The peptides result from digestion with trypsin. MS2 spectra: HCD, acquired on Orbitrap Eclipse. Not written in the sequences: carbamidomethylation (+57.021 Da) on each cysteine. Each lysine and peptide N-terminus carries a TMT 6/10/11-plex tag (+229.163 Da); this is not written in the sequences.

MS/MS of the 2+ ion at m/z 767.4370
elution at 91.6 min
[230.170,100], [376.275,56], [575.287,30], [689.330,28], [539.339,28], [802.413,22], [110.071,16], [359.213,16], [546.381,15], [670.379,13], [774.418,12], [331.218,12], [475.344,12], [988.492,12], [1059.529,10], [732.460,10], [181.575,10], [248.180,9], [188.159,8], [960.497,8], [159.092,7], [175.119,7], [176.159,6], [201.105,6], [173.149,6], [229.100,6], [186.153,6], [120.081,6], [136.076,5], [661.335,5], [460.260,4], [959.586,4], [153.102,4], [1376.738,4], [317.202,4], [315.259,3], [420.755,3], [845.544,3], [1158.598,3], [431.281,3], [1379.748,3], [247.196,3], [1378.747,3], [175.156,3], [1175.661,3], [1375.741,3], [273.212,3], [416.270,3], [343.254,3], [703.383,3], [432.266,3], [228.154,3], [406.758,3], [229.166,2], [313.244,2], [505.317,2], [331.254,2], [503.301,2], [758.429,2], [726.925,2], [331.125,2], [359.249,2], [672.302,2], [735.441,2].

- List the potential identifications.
  ETDNLWAVK
Conf.: 99%
Also possible: none

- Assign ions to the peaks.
  159.092 (imm. W), 230.170 (whole tag), 331.125 (int. TDN), 331.218 (a1), 359.213 (b1), 359.249 (y1-NH3), 376.275 (y1), 432.266 (a2), 460.260 (b2), 475.344 (y2), 546.381 (y3), 575.287 (b3), 661.335 (a4), 672.302 (b4-NH3), 689.330 (b4), 732.460 (y4), 758.429 (precursor-H2O 2+), 774.418 (a5), 802.413 (b5), 845.544 (y5), 959.586 (y6), 960.497 (a6), 988.492 (b6), 1059.529 (b7), 1158.598 (b8), 1175.661 (y8)